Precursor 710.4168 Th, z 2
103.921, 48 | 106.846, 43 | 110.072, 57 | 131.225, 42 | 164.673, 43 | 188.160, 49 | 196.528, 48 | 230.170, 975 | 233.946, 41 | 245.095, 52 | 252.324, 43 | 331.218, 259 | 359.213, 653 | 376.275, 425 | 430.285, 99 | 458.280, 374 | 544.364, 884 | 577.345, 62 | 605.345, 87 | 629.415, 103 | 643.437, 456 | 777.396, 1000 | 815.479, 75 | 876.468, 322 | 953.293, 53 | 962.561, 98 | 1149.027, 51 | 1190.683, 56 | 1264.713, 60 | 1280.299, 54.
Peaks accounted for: 376.275 [y1], 544.364 [y3], 643.437 [y4], 815.479 [y6], 962.561 [y7], 359.213 [b1], 458.280 [b2], 605.345 [b3], 777.396 [b5], 876.468 [b6], 331.218 [a1], 430.285 [a2], 577.345 [a3], 230.170 [tag ion]
Rank 1: [TMT6plex]-EVFGDVPAK[TMT6plex] - 99%
Mods: a TMT 6/10/11-plex tag on the N-terminus and a TMT 6/10/11-plex tag on K9
Formula: C60[13C]8H108N12[15N]2O18
Bond coverage: 6 of 8
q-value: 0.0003
Protein: 17-beta-hydroxysteroid dehydrogenase type 1 (HSD17B1, P14061)
Order taken from the database: G4-D5, P7-A8

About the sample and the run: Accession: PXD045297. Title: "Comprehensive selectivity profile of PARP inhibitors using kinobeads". The sample was obtained from Homo sapiens. Experimental condition: material: lysate mix of HEK293, K-562, HepG2 cells and placenta; method: kinobeads pull-down, TMT labelled. The protease used was trypsin.